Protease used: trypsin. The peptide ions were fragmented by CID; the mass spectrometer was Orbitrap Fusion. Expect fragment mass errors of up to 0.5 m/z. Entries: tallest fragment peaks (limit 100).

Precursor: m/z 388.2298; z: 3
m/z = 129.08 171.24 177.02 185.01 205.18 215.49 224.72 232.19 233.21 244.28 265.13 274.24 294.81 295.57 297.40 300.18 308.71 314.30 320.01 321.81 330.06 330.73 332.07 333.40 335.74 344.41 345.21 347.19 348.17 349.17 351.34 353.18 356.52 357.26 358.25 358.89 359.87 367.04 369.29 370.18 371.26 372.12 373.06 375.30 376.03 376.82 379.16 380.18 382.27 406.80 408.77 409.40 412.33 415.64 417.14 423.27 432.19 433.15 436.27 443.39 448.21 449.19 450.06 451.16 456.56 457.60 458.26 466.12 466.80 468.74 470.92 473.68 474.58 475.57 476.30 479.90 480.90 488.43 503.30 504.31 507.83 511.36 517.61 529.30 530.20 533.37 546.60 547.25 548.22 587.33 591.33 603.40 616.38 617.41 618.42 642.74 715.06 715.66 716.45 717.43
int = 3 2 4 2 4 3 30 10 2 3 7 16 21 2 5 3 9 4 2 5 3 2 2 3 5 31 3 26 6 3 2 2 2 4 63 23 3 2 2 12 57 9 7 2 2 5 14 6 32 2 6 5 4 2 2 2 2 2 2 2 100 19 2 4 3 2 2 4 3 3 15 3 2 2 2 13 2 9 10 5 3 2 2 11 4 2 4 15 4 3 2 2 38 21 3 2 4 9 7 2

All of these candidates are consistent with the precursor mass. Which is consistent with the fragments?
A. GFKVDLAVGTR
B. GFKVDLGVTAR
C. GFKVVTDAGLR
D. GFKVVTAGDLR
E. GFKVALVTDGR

E, namely GFKVALVTDGR.

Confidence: 0.99
Annotated peaks: 205.18 b(2); 224.72 y(4)^2; 232.19 y(2); 274.24 y(5)^2; 308.71 b(6)^2; 330.73 y(6)^2; 347.19 y(3); 358.25 b(7)^2; 382.27 prec-H2O^3; 432.19 b(4); 448.21 y(4); 449.19 y(4) isotope; 470.92 y(9)-H2O^2; 479.90 y(9)^2; 503.30 b(5); 529.30 y(5)-H2O; 530.20 y(5)-H2O isotope; 547.25 y(5); 548.22 y(5) isotope; 616.38 b(6)